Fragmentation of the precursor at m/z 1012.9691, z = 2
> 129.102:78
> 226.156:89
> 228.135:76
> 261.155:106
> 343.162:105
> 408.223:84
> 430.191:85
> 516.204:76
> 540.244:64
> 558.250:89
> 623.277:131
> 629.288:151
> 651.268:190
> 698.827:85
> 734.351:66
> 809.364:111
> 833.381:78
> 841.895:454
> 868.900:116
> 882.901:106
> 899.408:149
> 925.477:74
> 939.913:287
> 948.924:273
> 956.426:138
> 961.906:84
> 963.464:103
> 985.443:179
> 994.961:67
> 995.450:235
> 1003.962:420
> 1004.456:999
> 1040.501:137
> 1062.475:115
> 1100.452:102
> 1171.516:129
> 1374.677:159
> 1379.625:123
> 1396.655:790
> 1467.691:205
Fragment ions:
ion	m/z
y2 +NK	261.155
y3 +F	408.223
y8	963.464
y9 +D[Cation:Na]	1100.452
y10 +A	1171.516
y12 +PK	1396.655
y12^2+	698.827
y13 +A	1467.691
y13^2+	734.351
y15^2+ +SQ	841.895
y16^2+ +D	899.408
y17^2+ +N	956.426
b2 +LN	228.135
b3 +D	343.162
b4 +S	430.191
b5 +Q	558.250
b6 +A	629.288
b9 +PKA	925.477
b10 +D[Cation:Na]	1062.475
b15^2+	809.364
b16^2+ +F	882.901
b17^2+ +N	939.913
y1-H2O	129.102
y12-NH3	1379.625
y15-NH3^2+	833.381
b5-H2O	540.244
precursor-H2O^2+	1003.962
precursor-NH3^2+	1004.456
internal-PK	226.156
Leading candidate: LNDSQAPKADAQQNNFNK with a sodium ion in place of a proton (+21.982 Da) (unlocalised) (confidence 90%)
Measured neutral mass: 2023.924 Da

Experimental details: Proteins were digested with trypsin. How were the ions fragmented? By HCD.